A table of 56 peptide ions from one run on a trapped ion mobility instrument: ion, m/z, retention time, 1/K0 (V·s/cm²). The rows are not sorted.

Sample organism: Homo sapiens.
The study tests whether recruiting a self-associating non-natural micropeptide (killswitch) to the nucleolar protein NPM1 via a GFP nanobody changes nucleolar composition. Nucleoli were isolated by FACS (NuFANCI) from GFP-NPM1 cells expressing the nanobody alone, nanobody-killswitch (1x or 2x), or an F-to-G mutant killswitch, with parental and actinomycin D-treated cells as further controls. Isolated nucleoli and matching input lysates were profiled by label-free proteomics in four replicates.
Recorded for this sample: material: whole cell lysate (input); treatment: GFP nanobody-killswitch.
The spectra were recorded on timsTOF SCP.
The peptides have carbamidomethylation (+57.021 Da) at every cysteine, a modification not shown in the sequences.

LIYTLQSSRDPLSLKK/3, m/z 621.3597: 33.8 min, 1/K0 0.901
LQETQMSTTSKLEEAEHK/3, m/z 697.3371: 19.8 min, 1/K0 0.948
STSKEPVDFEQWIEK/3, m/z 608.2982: 40.8 min, 1/K0 0.827
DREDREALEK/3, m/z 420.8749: 11.1 min, 1/K0 0.744
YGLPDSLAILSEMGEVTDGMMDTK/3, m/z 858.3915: 63.2 min, 1/K0 1.076
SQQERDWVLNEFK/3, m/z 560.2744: 36.8 min, 1/K0 0.796
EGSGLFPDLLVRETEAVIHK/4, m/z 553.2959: 55.1 min, 1/K0 0.828
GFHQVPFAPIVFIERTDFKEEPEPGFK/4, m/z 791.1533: 51.8 min, 1/K0 0.991
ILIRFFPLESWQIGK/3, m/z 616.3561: 57.9 min, 1/K0 0.815
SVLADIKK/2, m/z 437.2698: 19.3 min, 1/K0 0.794
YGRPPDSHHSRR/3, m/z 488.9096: 10.1 min, 1/K0 0.772
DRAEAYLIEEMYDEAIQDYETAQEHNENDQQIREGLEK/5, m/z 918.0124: 57.9 min, 1/K0 1.071
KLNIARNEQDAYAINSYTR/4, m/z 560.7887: 26.8 min, 1/K0 0.871
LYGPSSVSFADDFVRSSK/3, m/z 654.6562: 41.1 min, 1/K0 0.923
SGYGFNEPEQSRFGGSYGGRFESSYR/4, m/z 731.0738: 31.5 min, 1/K0 0.993
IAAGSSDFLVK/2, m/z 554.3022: 30.7 min, 1/K0 0.867
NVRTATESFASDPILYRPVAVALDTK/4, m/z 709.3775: 46.5 min, 1/K0 0.948
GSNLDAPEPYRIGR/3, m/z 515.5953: 26.1 min, 1/K0 0.806
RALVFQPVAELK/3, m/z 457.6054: 37.3 min, 1/K0 0.789
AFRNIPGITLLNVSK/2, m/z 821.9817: 44.5 min, 1/K0 1.115
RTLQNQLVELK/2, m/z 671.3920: 27.3 min, 1/K0 1.000
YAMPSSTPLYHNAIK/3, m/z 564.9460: 30.7 min, 1/K0 0.850
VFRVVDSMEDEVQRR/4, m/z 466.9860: 31.4 min, 1/K0 0.782
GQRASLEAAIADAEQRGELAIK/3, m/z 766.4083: 42.6 min, 1/K0 1.050
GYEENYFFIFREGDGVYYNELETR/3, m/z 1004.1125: 53.2 min, 1/K0 1.034
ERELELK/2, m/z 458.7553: 15.7 min, 1/K0 0.810
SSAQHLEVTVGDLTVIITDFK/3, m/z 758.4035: 60.3 min, 1/K0 1.023
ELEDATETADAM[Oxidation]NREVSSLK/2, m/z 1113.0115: 37.6 min, 1/K0 1.259
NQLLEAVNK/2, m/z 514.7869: 25.1 min, 1/K0 0.848
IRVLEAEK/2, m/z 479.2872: 17.2 min, 1/K0 0.857
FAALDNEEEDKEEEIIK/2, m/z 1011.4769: 32.0 min, 1/K0 1.287
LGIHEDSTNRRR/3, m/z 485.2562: 11.2 min, 1/K0 0.769
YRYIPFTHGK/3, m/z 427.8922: 22.9 min, 1/K0 0.737
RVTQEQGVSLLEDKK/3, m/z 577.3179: 21.7 min, 1/K0 0.889
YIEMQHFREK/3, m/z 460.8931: 19.0 min, 1/K0 0.730
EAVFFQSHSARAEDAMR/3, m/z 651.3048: 25.5 min, 1/K0 0.938
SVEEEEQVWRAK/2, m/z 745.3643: 22.6 min, 1/K0 1.031
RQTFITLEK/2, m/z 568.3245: 25.6 min, 1/K0 0.895
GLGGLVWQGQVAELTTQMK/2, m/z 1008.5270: 51.6 min, 1/K0 1.192
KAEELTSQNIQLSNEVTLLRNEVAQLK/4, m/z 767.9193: 52.6 min, 1/K0 1.016
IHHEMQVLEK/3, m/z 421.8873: 15.5 min, 1/K0 0.772
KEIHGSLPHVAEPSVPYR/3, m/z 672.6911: 31.4 min, 1/K0 0.983
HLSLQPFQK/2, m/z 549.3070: 27.9 min, 1/K0 0.875
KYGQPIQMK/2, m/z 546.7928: 16.4 min, 1/K0 0.879
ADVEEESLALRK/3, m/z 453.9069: 22.8 min, 1/K0 0.753
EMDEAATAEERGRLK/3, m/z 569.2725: 16.4 min, 1/K0 0.858
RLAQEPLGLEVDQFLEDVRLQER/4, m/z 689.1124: 57.1 min, 1/K0 0.883
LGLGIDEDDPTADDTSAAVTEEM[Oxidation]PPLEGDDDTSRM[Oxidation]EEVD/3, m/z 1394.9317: 47.3 min, 1/K0 1.193
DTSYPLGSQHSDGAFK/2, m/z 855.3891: 24.2 min, 1/K0 1.075
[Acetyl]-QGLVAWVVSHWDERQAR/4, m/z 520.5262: 32.2 min, 1/K0 0.848
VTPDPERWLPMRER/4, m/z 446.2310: 35.9 min, 1/K0 0.794
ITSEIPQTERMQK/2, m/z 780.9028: 19.6 min, 1/K0 1.063
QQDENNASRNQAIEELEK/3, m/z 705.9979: 22.7 min, 1/K0 0.874
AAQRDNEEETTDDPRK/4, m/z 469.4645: 10.8 min, 1/K0 0.745
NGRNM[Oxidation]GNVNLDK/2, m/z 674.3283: 23.4 min, 1/K0 0.954
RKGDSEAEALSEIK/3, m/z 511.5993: 20.3 min, 1/K0 0.804